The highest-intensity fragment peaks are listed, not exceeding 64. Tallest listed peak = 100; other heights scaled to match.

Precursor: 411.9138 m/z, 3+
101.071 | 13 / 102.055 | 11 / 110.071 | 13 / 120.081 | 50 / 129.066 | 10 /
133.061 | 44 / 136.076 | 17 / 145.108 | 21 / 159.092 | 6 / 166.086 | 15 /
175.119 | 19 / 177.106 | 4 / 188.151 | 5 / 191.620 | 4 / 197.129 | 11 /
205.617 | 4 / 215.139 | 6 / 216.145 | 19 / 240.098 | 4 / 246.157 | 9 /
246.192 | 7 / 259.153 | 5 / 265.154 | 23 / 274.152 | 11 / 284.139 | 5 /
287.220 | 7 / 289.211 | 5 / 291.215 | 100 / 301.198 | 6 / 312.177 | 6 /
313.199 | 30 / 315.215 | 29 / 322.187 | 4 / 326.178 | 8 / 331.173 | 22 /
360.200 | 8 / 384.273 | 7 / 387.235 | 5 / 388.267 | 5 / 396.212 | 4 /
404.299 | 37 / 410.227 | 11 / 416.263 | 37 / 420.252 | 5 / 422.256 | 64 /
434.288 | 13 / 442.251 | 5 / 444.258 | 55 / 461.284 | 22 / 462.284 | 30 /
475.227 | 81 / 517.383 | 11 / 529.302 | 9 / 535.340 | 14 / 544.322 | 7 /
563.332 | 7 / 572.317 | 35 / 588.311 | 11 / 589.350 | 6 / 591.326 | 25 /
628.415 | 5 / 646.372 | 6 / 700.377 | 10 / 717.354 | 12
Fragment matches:
102.055  immonium E
145.108  cleaved tag
246.157  b1
291.215  y1
360.200  b2
404.299  y2
475.227  b3
517.383  y3
588.311  b4
628.415  y4-H2O
717.354  b5
What it could be: {"(+144.10)-TNDIELLK(+144.10)": "98%"}
Chemical formula: C49[13C]6H96N12[15N]2O17
Monoisotopic mass: 1232.7220 Da
Precursor mass error: -2.0 ppm
Intensity explained: 28%
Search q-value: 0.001
Measured neutral mass: 1232.720 Da
Order not shown by the fragments: none

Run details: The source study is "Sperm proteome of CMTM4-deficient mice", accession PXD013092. The sample is from Mus musculus. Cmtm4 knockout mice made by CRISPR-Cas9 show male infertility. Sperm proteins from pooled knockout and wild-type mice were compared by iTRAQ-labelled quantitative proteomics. Proteins were cut into peptides with trypsin. Mass spectrometer: Q Exactive.